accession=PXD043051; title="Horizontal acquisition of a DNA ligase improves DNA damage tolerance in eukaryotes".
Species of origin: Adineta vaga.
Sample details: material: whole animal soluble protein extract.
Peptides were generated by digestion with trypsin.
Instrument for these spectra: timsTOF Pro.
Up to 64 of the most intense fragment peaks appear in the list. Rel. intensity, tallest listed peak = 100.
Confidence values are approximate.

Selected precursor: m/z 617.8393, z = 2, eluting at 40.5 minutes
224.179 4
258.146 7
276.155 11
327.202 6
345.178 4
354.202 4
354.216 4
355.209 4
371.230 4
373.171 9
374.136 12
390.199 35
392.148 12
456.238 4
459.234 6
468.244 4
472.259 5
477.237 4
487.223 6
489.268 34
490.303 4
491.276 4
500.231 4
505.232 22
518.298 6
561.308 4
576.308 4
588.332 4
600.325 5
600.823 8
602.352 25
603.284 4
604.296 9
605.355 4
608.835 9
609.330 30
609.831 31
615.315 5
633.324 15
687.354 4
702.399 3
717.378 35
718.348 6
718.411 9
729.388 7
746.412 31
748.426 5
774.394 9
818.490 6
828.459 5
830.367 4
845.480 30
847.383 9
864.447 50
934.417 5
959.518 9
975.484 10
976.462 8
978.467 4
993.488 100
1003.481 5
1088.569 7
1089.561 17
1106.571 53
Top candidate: KIEFDIVNEK
Certainty: 0.99
Modifications: none; Calculated monoisotopic mass: 1233.6605 Da; Explained intensity: 79%; Cleavages seen: 9 of 9; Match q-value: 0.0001; Observed mass: 1233.664 Da
Annotation: 224.18 [b2-H2O]; 258.15 [y2-H2O]; 276.16 [y2]; 327.20 [internal IVN]; 354.20 [b3-NH3]; 371.23 [b3]; 373.17 [y3-NH3]; 374.14 [internal EFD-H2O]; 390.20 [y3]; 392.15 [internal EFD]; 489.27 [y4]; 490.30 [a4]; 505.23 [internal IEFD]; 518.30 [b4]; 602.35 [y5]; 608.84 [prec-H2O²⁺]; 609.33 [prec-NH3²⁺]; 609.83 [prec-NH3²⁺+i]; 615.32 [b5-H2O]; 633.32 [b5]; 717.38 [y6]; 718.41 [a6]; 729.39 [b6-NH3]; 746.41 [b6]; 828.46 [b7-NH3]; 845.48 [b7]; 864.45 [y7]; 959.52 [b8]; 975.48 [y8-H2O]; 976.46 [y8-NH3]; 993.49 [y8]; 1088.57 [b9]; 1106.57 [y9]